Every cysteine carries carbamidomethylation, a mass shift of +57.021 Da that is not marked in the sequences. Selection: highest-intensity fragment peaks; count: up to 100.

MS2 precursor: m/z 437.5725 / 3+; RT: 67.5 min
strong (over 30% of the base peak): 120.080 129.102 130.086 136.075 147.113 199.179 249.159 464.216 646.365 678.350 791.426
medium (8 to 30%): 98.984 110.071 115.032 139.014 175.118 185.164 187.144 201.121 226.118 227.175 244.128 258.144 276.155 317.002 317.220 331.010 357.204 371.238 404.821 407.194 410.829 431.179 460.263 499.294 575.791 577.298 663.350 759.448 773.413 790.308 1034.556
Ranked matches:
- LYDKLTIGMEK [secure]
Molecular formula: C59H99N13O18S
Calculated monoisotopic mass: 1309.6952 Da
Precursor error: +0.4 ppm
Share of listed intensity explained: 52%
Bonds covered: 9 of 10
Measured neutral mass: 1309.696 Da
Explained peaks: 129.10 (y1-H2O); 136.08 (imm Y); 464.22 (y4); 678.35 (y6); 147.11 (y1); 249.16 (a2); 130.09 (y1-NH3); 791.43 (y7); 258.14 (y2-H2O); 577.30 (y5); 244.13 (int(DK)); 773.41 (y7-H2O); 460.26 (y8++); 276.16 (y2); 407.19 (y3); 1034.56 (y9)
Further peaks fit a co-eluting peptide: IIFQPVR [z=2] - 175.12 (y1); 227.18 (b2); 371.24 (y3); 499.29 (y4); 646.37 (y5); 759.45 (y6)

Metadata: Material from Bacillus atrophaeus ATCC 9372 was analysed. Conditions of this sample: strain: ATCC 9372; material: spores; extract: SDS-PAGE single band, trypsin digest. Proteins were digested with trypsin. The experiment used Q Exactive HF as its mass spectrometer.